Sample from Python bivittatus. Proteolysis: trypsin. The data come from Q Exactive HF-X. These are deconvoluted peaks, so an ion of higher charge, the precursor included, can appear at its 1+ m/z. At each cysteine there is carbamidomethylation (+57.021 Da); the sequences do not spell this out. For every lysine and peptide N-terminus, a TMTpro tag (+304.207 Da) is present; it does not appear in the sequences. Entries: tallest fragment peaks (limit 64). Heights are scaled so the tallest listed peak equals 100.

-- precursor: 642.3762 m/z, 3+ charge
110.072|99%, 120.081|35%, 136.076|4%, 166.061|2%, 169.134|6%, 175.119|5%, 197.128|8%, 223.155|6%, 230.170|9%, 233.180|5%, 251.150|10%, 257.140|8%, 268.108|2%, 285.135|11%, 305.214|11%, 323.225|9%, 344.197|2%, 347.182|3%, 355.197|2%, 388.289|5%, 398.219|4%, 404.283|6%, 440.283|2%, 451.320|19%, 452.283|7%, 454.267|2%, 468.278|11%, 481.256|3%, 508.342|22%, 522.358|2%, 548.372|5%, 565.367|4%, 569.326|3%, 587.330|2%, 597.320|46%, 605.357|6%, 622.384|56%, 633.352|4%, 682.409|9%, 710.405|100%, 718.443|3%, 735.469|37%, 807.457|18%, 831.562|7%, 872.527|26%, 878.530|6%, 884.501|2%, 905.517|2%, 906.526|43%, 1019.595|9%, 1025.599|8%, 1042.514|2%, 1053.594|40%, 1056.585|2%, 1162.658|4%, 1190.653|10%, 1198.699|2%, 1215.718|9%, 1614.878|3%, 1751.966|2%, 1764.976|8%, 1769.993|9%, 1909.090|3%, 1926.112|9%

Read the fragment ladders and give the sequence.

Neutral precursor mass: 1924.107 Da, from m/z 642.3762 at charge 3+.

From the C-terminus, the y series, with water plus one proton (19.018) as its origin:
y1 451.320: +432.302 = K(+304.21)
y2 508.342: +57.022 = G
y3 622.384: +114.042 = N
y4 735.469: +113.085 = L/I
y5 872.527: +137.058 = H
y6 1019.595: +147.068 = F
y8 1215.718: +196.123 = a gap that could be P + V
Gap from the last y ion to MH+: 709.40 = residues left unassigned

Starting from a proton (1.007), the b series reads from the N-terminus:
b1 468.278: +467.271 = Y with the terminal +304.21
b2 597.320: +129.042 = E
b3 710.405: +113.085 = L/I
b4 807.457: +97.052 = P
b5 906.526: +99.069 = V
b6 1053.594: +147.068 = F
b7 1190.653: +137.059 = H

YEIPVFHLNGK, calculated mass 1924.107 Da, is the peptide that was matched. Telling L from I takes more than these masses.

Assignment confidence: confident, 99%
Annotated peaks: y1 = 451.320, y2 = 508.342, y3 = 622.384, y4 = 735.469, y5 = 872.527, y6 = 1019.595, y8 = 1215.718, b1 = 468.278, b2 = 597.320, b3 = 710.405, b4 = 807.457, b5 = 906.526, b6 = 1053.594, b7 = 1190.653, y3-NH3 = 605.357, y4-NH3 = 718.443, y8-NH3 = 1198.699, a1 = 440.283, a2 = 569.326, a3 = 682.409, a5 = 878.530, a6 = 1025.599, a7 = 1162.658, int(PV-CO) = 169.134, int(PV) = 197.128, int(HL-CO) = 223.155, int(HL) = 251.150, int(FH-CO) = 257.140, int(FH) = 285.135, int(PVF) = 344.197, int(FHL) = 398.219, int(PVFH) = 481.256, imm. H = 110.072, imm. F = 120.081, imm. Y = 136.076, whole tag = 305.214